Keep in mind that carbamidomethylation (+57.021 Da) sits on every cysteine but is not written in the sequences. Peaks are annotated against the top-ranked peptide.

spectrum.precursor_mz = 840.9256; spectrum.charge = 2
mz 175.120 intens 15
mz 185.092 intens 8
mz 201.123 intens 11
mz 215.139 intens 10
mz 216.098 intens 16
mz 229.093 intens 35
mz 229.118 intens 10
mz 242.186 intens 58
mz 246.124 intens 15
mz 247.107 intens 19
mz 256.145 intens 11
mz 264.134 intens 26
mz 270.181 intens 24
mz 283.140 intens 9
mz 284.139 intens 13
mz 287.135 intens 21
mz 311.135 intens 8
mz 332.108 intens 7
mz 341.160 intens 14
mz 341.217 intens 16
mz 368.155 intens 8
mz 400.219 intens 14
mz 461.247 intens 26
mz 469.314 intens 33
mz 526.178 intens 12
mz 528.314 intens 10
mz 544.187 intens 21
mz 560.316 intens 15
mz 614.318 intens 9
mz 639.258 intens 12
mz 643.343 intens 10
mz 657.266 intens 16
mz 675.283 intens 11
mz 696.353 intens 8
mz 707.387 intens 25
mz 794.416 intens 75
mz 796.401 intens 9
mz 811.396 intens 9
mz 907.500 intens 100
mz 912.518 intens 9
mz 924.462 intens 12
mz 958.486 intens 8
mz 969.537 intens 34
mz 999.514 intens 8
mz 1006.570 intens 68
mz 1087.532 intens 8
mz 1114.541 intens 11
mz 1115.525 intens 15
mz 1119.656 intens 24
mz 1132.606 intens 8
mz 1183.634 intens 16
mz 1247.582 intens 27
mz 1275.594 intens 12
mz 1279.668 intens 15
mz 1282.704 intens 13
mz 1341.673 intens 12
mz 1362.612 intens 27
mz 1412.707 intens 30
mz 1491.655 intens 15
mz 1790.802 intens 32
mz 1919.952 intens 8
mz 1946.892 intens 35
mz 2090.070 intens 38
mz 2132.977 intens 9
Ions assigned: y1 = 175.120; y4 = 461.247; y5 = 560.316; y6 = 707.387; y7 = 794.416; y8 = 907.500; y9 = 1006.570; y10 = 1119.656; b6 = 675.283; b5-H2O = 544.187; b6-H2O = 657.266; internal GQT = 287.135; internal TDD = 332.108
First choice: ETDDTLVLSFVGQTR
Match probability: 99%
Mods: none; Chemical formula: C72H117N19O27; Monoisotopic mass: 1679.8366 Da; Error: +0.0 ppm; Share of listed intensity explained: 34%; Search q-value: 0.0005; Protein: DNA damage-binding protein 1 (Ddb1, Q3U1J4); Residues: 420-434; Precursor neutral mass: 1679.837 Da

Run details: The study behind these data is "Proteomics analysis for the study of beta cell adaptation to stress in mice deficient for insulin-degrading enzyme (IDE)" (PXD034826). Sample species: Mus musculus. Sample details: strain: NOD; material: pancreatic islets. The peptides result from digestion with trypsin. Note that the instrument was timsTOF. Charge deconvolution was applied to those fragments whose charge was readable.